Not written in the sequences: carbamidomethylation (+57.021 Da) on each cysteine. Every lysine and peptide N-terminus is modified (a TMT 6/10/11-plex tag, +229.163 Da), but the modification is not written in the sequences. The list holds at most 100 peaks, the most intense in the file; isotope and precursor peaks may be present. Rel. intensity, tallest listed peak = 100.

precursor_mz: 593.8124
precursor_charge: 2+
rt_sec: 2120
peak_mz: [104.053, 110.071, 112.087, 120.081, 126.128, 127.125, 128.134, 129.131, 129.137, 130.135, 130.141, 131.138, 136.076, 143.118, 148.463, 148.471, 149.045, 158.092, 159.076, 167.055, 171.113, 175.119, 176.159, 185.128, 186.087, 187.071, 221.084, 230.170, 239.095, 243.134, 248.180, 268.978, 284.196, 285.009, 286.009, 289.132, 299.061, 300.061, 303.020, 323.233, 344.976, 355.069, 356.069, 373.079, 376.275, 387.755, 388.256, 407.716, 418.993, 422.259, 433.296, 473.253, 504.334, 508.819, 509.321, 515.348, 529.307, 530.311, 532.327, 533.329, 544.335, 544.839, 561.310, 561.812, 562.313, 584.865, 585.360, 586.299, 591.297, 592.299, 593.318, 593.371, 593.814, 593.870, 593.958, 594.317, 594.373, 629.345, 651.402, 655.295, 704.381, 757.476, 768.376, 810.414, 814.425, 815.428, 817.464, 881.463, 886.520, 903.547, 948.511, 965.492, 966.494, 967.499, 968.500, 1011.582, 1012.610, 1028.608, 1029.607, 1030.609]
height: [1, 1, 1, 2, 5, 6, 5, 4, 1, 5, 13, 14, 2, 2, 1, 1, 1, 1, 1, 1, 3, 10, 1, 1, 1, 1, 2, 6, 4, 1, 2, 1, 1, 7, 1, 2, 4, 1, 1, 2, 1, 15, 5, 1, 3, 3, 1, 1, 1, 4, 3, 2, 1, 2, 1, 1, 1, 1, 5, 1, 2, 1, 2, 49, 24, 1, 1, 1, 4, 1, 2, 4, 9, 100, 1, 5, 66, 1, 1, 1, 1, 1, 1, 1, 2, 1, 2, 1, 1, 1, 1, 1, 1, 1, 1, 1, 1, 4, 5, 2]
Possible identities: {"M(ox)YDLLMR": "strong, 90%"}
PTMs: oxidation on M1; Elemental formula: C49[13C]4H88N11[15N]O14S2; Precursor error: +1.1 ppm; Intensity explained: 39%; Cleavages seen: 5 of 6; Source protein: Phosphoribosylformylglycinamidine synthase subunit PurL (purL, A0ABX6NF98)
Interpreted peaks: 104.053 -> M immonium, 112.087 -> R-NH3 immonium, 126.128 -> tag reporter, 127.125 -> tag reporter, 128.134 -> tag reporter, 129.131 -> tag reporter, 129.137 -> tag reporter, 130.135 -> tag reporter, 130.141 -> tag reporter, 131.138 -> tag reporter, 136.076 -> Y immonium, 158.092 -> y_1-NH3, 175.119 -> y_1, 230.170 -> cleaved tag, 289.132 -> y_2-NH3, 532.327 -> y_4, 533.329 -> y_4 iso1, 561.812 -> p-CH4SO 2+, 562.313 -> p-CH4SO 2+ iso1, 591.297 -> b_3-CH4SO, 592.299 -> b_3-CH4SO iso1, 593.814 -> p 2+, 594.317 -> p 2+ iso1, 629.345 -> y_5-H2O, 655.295 -> b_3, 704.381 -> b_4-CH4SO, 768.376 -> b_4, 810.414 -> y_6, 817.464 -> b_5-CH4SO, 881.463 -> b_5, 948.511 -> b_6-CH4SO

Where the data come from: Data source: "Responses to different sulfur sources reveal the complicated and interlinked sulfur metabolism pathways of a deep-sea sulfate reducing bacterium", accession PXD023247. Species of origin: Oceanidesulfovibrio marinus. Sample details: run type: fraction series; strain: CS1; material: cells. Protein cleavage by trypsin. Tandem mass spectra were obtained on Q Exactive Plus by means of HCD fragmentation.